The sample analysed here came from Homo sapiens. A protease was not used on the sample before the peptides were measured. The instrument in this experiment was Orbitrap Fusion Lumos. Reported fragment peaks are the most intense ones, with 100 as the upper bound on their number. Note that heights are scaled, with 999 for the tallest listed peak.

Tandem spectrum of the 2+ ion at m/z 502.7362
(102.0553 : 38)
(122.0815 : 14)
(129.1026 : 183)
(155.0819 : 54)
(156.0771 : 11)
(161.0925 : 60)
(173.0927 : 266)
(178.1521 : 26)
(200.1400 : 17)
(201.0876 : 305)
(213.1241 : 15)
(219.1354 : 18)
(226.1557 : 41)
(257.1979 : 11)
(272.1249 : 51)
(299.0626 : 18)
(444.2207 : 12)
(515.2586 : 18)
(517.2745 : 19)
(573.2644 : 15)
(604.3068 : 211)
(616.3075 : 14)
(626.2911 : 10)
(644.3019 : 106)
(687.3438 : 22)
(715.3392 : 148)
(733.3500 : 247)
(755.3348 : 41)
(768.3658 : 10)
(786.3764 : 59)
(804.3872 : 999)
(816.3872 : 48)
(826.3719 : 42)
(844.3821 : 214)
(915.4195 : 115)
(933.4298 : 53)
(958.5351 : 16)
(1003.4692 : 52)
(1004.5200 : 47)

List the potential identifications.
AEAESRAEAA
Reliability: 99%

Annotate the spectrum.
161.09 (y2); 517.27 (y5); 604.31 (y6); 733.35 (y7); 804.39 (y8); 933.43 (y9); 201.09 (b2); 272.12 (b3); 644.30 (b6); 715.34 (b7); 844.38 (b8); 915.42 (b9); 786.38 (y8-H2O); 626.29 (b6-H2O); 826.37 (b8-H2O); 173.09 (a2); 616.31 (a6); 687.34 (a7); 816.39 (a8); 444.22 (AESR internal); 102.06 (immonium E)

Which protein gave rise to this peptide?
Major vault protein (MVP, Q14764), residues 724 to 733.

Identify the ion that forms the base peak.
The m/z 804.3872 peak is y8, meaning the last 8 residues (AESRAEAA), charge 1+.

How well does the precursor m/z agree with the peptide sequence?
The theoretical value, m/z 502.7358, yields a relative error of +0.8 ppm.

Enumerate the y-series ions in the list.
y2, y5, y6, y7, y8 and y9.